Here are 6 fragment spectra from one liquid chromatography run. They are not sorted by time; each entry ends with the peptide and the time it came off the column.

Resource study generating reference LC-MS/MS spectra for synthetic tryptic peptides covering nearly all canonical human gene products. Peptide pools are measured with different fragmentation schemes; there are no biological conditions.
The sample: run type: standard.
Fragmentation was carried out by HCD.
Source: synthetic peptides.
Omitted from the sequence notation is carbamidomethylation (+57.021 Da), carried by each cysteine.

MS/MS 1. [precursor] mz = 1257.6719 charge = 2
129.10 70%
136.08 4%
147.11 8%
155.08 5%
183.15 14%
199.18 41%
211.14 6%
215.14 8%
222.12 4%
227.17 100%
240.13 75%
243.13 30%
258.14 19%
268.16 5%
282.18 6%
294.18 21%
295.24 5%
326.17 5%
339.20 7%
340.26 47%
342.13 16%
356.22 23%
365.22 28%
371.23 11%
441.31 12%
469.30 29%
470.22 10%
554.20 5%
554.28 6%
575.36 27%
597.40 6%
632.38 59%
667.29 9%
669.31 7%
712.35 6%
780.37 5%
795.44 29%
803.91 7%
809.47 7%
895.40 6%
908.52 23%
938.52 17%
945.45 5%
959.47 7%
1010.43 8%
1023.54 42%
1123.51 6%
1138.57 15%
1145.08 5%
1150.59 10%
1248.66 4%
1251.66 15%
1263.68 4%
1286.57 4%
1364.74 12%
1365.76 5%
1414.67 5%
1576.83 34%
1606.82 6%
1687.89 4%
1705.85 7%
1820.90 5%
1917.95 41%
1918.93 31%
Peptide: LLLEKPDEPDILDDLYGPIAFK, 99%
Ions assigned: y1-H2O at 129.10 | Imm-Y at 136.08 | y1 at 147.11 | internal GP at 155.08 | internal PI-CO at 183.15 | a2 at 199.18 | internal PI at 211.14 | internal LE-CO at 215.14 | b2 at 227.17 | internal EK-H2O at 240.13 | internal LE at 243.13 | internal EK at 258.14 | internal GPI at 268.16 | internal PIA at 282.18 | y2 at 294.18 | internal PDI at 326.17 | internal GPIA at 339.20 | b3 at 340.26 | internal PDE at 342.13 | internal LLE at 356.22 | y3 at 365.22 | internal LEK at 371.23 | a4 at 441.31 | b4 at 469.30 | internal EKPD at 470.22 | internal PDEPD at 554.20 | internal PDILD at 554.28 | y5 at 575.36 | b5 at 597.40 | y6 at 632.38 | internal PDEPDI at 667.29 | internal PDILDD at 669.31 | y7 at 795.44 | b14 2+ at 803.91 | b7 at 809.47 | y8 at 908.52 | b8 at 938.52 | y17 2+ at 959.47 | y9 at 1023.54 | y10 at 1138.57 | b10 at 1150.59 | p-H2O 2+ at 1248.66 | y11 at 1251.66 | b11 at 1263.68 | y12 at 1364.74 | y14 at 1576.83 | b14 at 1606.82 | y15 at 1705.85 | y16 at 1820.90 | y17 at 1917.95
Retention time: 56.8 min

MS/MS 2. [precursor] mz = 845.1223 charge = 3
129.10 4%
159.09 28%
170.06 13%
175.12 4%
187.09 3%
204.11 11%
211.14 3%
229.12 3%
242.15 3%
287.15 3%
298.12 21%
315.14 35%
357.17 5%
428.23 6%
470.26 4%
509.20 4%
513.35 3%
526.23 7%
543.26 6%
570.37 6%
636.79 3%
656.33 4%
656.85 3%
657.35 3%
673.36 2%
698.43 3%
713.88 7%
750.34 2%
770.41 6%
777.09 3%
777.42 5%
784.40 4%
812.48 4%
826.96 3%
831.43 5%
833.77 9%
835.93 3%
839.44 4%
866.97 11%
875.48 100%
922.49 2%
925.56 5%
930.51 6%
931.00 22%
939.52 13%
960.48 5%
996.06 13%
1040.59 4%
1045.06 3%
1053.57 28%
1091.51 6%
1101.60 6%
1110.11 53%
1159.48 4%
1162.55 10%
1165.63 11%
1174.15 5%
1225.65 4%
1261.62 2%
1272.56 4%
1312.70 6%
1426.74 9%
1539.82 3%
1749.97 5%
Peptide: WQIDLQPLLNSGQDLNQGPKLR, 99%
Ions assigned: Imm-W at 159.09 | y1 at 175.12 | internal PL at 211.14 | internal ID at 229.12 | internal QI at 242.15 | a2 at 287.15 | b2-NH3 at 298.12 | b2 at 315.14 | internal QID at 357.17 | b3 at 428.23 | internal QIDL at 470.26 | y4 at 513.35 | b4-NH3 at 526.23 | b4 at 543.26 | y5 at 570.37 | b5 at 656.33 | y12 2+ at 656.85 | y6 at 698.43 | y13 2+ at 713.88 | y14 2+ at 770.41 | b6 at 784.40 | y7 at 812.48 | y15 2+ at 826.96 | p-NH3 3+ at 839.44 | y16-NH3 2+ at 866.97 | y16 2+ at 875.48 | y8 at 925.56 | y17-H2O 2+ at 930.51 | y17-NH3 2+ at 931.00 | y17 2+ at 939.52 | y18 2+ at 996.06 | y9 at 1040.59 | y19-NH3 2+ at 1045.06 | y19 2+ at 1053.57 | y20-NH3 2+ at 1101.60 | y20 2+ at 1110.11 | y21-NH3 2+ at 1165.63 | y21 2+ at 1174.15 | y11 at 1225.65 | y12 at 1312.70 | y13 at 1426.74 | y14 at 1539.82 | y16 at 1749.97
Retention time: 51.4 min

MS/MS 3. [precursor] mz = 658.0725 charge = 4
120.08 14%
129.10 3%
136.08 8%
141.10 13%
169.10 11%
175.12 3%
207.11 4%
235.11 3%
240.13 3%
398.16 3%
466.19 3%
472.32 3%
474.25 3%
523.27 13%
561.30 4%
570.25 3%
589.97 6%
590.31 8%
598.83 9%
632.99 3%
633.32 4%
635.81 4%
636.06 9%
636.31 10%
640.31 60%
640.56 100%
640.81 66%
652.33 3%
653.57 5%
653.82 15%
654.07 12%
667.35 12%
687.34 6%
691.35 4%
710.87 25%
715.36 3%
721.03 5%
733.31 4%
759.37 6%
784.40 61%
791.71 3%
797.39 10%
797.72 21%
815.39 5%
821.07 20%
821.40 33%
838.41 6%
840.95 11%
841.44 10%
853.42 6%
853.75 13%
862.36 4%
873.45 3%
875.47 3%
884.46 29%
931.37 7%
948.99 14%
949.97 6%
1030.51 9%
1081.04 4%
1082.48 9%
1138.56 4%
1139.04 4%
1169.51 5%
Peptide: APANDTYESIFSHFREYEIAIR, 99%
Ions assigned: Imm-F at 120.08 | Imm-Y at 136.08 | a2 at 141.10 | b2 at 169.10 | y1 at 175.12 | internal FS-CO at 207.11 | internal FS at 235.11 | b3 at 240.13 | internal PAND at 398.16 | y4 at 472.32 | y11 3+ at 474.25 | y12 3+ at 523.27 | b6 at 570.25 | y14 3+ at 589.97 | y9-NH3 2+ at 590.31 | y9 2+ at 598.83 | y15 3+ at 632.99 | y15 3+ 13C at 633.32 | y21 4+ at 640.31 | y21 4+ 13C at 640.56 | y21 4+ 13C2 at 640.81 | p-H2O 4+ at 653.57 | p-NH3 4+ at 653.82 | p-NH3 4+ 13C at 654.07 | y10 2+ at 667.35 | y16 3+ at 687.34 | y11 2+ at 710.87 | y17 3+ at 721.03 | b7 at 733.31 | y18 3+ at 759.37 | y12 2+ at 784.40 | y19 3+ at 797.39 | y19 3+ 13C at 797.72 | y20 3+ at 821.07 | y20 3+ 13C at 821.40 | y13 2+ at 840.95 | y21 3+ at 853.42 | y21 3+ 13C at 853.75 | b8 at 862.36 | y7-H2O at 875.47 | y14 2+ at 884.46 | b9-H2O at 931.37 | y15 2+ at 948.99 | y16 2+ at 1030.51 | y17 2+ at 1081.04 | y18 2+ at 1138.56
Retention time: 50.6 min

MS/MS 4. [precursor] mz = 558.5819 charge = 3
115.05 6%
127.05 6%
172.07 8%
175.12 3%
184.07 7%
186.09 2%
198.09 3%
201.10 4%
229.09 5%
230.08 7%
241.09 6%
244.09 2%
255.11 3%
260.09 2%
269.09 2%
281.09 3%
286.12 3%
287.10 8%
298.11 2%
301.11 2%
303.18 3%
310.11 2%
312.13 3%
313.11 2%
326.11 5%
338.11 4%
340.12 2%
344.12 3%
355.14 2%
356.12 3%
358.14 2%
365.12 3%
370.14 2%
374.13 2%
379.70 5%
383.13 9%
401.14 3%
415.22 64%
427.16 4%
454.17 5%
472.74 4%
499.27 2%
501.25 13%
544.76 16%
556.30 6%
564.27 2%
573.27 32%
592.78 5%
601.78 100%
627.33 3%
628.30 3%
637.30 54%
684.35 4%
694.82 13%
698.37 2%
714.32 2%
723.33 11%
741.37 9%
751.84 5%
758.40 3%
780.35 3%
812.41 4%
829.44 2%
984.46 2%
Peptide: GGGGGDAGGSGDAGGAGGRAGR, 99%
Ions assigned: b2 at 115.05 | b3 at 172.07 | y1 at 175.12 | internal AGG at 186.09 | a4 at 201.10 | b4 at 229.09 | internal GGD at 230.08 | internal GDA at 244.09 | internal SGD at 260.09 | b5 at 286.12 | internal GGGD at 287.10 | internal GGDA at 301.11 | y3 at 303.18 | y9 2+ at 379.70 | b6-H2O at 383.13 | b6 at 401.14 | y10 2+ at 415.22 | b7-H2O at 454.17 | y11 2+ at 472.74 | y5-NH3 at 499.27 | y12 2+ at 501.25 | y13 2+ at 544.76 | y6-NH3 at 556.30 | y14-H2O 2+ at 564.27 | y14 2+ at 573.27 | y15-H2O 2+ at 592.78 | y15 2+ at 601.78 | y7-NH3 at 627.33 | y16-H2O 2+ at 628.30 | y16 2+ at 637.30 | y8-NH3 at 684.35 | y17 2+ at 694.82 | y18-H2O 2+ at 714.32 | y18 2+ at 723.33 | y9-NH3 at 741.37 | y19 2+ at 751.84 | y9 at 758.40 | y20 2+ at 780.35 | y10-NH3 at 812.41 | y10 at 829.44 | y12-NH3 at 984.46
Retention time: 9.4 min

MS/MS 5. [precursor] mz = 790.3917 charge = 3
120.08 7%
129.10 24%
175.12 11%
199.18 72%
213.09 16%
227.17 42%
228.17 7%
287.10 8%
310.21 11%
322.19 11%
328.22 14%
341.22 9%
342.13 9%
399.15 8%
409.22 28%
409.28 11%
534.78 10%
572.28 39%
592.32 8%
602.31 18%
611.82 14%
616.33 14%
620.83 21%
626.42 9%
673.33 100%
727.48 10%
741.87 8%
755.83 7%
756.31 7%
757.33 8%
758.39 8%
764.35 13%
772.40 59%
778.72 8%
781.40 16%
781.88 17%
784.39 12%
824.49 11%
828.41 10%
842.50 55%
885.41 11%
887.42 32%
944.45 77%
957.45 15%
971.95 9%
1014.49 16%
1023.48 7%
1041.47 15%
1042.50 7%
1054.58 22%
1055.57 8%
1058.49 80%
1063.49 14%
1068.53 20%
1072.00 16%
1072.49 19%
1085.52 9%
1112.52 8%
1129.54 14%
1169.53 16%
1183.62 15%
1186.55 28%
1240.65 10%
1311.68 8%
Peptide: LLTVKATDPDEGANGDVTYSFR, 99%
Ions assigned: Imm-F at 120.08 | y1 at 175.12 | a2 at 199.18 | internal DP at 213.09 | b2 at 227.17 | internal NGD at 287.10 | b3-H2O at 310.21 | y2 at 322.19 | b3 at 328.22 | internal PDE at 342.13 | internal PDEG at 399.15 | y3 at 409.22 | b4-H2O at 409.28 | y4 at 572.28 | b11 2+ at 592.32 | b12-H2O 2+ at 611.82 | b12 2+ at 620.83 | b6 at 626.42 | y5 at 673.33 | b7 at 727.48 | b15 2+ at 741.87 | y14-NH3 2+ at 755.83 | y14 2+ at 764.35 | y6 at 772.40 | p-H2O 3+ at 784.39 | b8-H2O at 824.49 | b8 at 842.50 | y7 at 887.42 | y8 at 944.45 | y18 2+ at 971.95 | y9-NH3 at 1041.47 | b10 at 1054.58 | y9 at 1058.49 | y20-NH3 2+ at 1063.49 | y20 2+ at 1072.00 | y10 at 1129.54 | y11-NH3 at 1169.53 | b11 at 1183.62 | y11 at 1186.55 | b12 at 1240.65 | b13 at 1311.68
Retention time: 36.5 min

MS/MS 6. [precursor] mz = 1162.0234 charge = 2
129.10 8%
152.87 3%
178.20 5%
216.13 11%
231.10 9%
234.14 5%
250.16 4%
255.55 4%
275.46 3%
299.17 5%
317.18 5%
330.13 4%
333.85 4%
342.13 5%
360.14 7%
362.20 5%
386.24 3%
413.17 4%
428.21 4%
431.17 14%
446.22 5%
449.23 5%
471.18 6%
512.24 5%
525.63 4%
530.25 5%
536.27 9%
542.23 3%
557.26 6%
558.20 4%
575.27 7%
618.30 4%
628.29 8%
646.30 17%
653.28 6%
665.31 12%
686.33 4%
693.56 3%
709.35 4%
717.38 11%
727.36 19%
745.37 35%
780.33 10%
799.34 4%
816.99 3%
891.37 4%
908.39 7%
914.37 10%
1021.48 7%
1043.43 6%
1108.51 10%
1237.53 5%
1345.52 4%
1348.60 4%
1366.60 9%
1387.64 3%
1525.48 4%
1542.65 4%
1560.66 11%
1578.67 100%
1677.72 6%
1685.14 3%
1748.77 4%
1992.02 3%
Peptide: SKTEEAVPDEESLQDESSGASK, 99%
Ions assigned: y1-H2O at 129.10 | b2 at 216.13 | internal TE at 231.10 | y2 at 234.14 | b3-H2O at 299.17 | b3 at 317.18 | internal EEA at 330.13 | internal PDE at 342.13 | internal TEE at 360.14 | y4 at 362.20 | b4-H2O at 428.21 | internal TEEA at 431.17 | b4 at 446.22 | y5 at 449.23 | y6 at 536.27 | b5-H2O at 557.26 | internal PDEES at 558.20 | b5 at 575.27 | a6 at 618.30 | b6-H2O at 628.29 | b6 at 646.30 | y7 at 665.31 | a7 at 717.38 | b7-H2O at 727.36 | b7 at 745.37 | y8 at 780.33 | y9-NH3 at 891.37 | y9 at 908.39 | y10 at 1021.48 | y11 at 1108.51 | y13 at 1366.60 | y15-H2O at 1560.66 | y15 at 1578.67 | y16 at 1677.72 | y17 at 1748.77
Retention time: 25.3 min